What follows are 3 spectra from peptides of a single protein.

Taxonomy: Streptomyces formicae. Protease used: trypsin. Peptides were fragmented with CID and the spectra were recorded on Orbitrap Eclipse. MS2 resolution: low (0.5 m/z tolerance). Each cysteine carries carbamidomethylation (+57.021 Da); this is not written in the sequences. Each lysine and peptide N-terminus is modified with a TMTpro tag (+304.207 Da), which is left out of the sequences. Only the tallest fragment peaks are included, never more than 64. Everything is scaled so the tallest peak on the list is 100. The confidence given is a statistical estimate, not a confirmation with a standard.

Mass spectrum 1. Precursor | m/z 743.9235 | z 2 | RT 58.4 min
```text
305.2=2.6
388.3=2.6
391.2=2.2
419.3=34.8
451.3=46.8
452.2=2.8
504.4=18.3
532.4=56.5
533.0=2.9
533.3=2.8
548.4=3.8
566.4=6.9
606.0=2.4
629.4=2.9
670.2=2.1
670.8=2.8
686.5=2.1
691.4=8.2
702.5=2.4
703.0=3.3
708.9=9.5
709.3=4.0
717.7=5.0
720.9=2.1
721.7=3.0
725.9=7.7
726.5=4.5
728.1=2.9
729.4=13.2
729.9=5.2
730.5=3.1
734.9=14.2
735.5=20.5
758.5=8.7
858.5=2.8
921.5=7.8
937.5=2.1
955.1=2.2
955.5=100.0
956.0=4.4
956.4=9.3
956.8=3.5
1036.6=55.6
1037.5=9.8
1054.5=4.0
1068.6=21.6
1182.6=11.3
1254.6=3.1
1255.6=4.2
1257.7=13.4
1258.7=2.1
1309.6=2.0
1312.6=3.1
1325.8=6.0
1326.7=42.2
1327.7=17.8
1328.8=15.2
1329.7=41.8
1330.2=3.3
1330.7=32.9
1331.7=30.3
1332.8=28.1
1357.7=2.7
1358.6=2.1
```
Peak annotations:
- 451.3: y1 +K
- 566.4: y2 +D
- 729.4: y3 +Y
- 858.5: y4 +E
- 955.5: y5 +P
- 1068.6: y6 +L
- 419.3: b1 +N
- 532.4: b2 +L
- 629.4: b3 +P
- 758.5: b4 +E
- 921.5: b5 +Y
- 1036.6: b6 +D
- 548.4: y2-H2O
- 937.5: y5-H2O
- 391.2: a1
- 504.4: a2
- 734.9: precursor-H2O^2
- 452.2: y1 13C
- 1037.5: b6 13C
Proposed sequence: NLPEYDK (confidence 99%)

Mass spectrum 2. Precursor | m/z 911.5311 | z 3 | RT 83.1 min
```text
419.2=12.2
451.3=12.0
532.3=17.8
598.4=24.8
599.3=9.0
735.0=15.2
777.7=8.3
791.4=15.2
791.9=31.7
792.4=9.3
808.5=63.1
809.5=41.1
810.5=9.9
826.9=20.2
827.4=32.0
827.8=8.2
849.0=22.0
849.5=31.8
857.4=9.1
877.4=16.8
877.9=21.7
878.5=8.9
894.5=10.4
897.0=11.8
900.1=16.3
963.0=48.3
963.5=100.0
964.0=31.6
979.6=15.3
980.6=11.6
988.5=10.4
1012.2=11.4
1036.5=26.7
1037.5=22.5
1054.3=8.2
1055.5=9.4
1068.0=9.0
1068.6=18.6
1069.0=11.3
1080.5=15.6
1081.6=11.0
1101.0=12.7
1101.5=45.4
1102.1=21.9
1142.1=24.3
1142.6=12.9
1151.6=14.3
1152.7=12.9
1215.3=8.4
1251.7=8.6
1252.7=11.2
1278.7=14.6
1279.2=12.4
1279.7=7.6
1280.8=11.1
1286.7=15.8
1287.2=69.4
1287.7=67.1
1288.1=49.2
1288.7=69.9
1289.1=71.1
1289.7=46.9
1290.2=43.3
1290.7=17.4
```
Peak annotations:
- 451.3: y1 +K
- 598.4: y2 +F
- 808.5: y4 +PI
- 979.6: y6 +GN
- 1080.5: y7 +T
- 1151.6: y8 +A
- 849.5: y10^2 +KL
- 988.5: y12^2 +YD
- 1101.5: y14^2 +PE
- 419.2: b1 +N
- 532.3: b2 +L
- 1036.5: b6
- 735.0: b7^2 +K
- 791.9: b8^2 +L
- 827.4: b9^2 +A
- 877.9: b10^2 +T
- 963.5: b12^2 +GN
- 1068.6: b14^2 +PI
- 1142.1: b15^2 +F
- 599.3: y2 13C
- 809.5: y4 13C
- 980.6: y6 13C
- 1081.6: y7 13C
- 1152.7: y8 13C
Proposed sequence: NLPEYDKLATGNPIFK (confidence 99%)

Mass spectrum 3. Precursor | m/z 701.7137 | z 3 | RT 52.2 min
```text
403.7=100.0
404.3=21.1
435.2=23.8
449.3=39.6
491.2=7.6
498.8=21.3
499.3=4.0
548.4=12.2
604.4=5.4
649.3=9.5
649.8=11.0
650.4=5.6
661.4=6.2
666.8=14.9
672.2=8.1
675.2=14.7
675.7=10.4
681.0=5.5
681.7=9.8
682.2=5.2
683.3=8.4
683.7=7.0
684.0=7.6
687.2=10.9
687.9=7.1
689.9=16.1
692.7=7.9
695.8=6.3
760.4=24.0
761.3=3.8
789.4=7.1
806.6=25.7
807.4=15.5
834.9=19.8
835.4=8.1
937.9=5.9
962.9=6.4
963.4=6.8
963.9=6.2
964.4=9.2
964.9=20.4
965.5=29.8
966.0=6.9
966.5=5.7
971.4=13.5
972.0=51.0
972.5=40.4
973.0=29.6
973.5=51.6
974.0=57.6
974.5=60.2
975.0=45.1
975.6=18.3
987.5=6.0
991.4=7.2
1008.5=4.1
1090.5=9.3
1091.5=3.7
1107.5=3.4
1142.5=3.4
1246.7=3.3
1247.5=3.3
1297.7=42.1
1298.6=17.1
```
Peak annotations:
- 435.2: y3 +PYR
- 806.6: y7
- 403.7: y7^2
- 1008.5: y9 +SD
- 1107.5: y10 +V
- 672.2: y12^2 +HV
- 491.2: b2 +GE
- 604.4: b3 +L
- 661.4: b4 +G
- 760.4: b5 +V
- 449.3: b6^2 +H
- 498.8: b7^2 +V
- 548.4: b8^2 +V
- 1297.7: b10 +SD
- 649.8: b10^2
- 834.9: b14^2
- 965.5: b16^2 +PY
- 789.4: y7-NH3
- 991.4: y9-NH3
- 1090.5: y10-NH3
- 695.8: precursor-H2O^3
- 761.3: b5 13C
- 807.4: y7 13C
- 1091.5: y10-NH3 13C
- 1298.6: b10 13C
Proposed sequence: GELGVHVVSDGGTRPYR (confidence 99%)

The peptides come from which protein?
NADH-quinone oxidoreductase subunit D (nuoD, A0A291QDT1).

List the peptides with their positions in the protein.
NLPEYDK (219-225), NLPEYDKLATGNPIFK (219-234), GELGVHVVSDGGTRPYR (386-402).

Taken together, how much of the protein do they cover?
That is 33 of 444 residues, so 7%.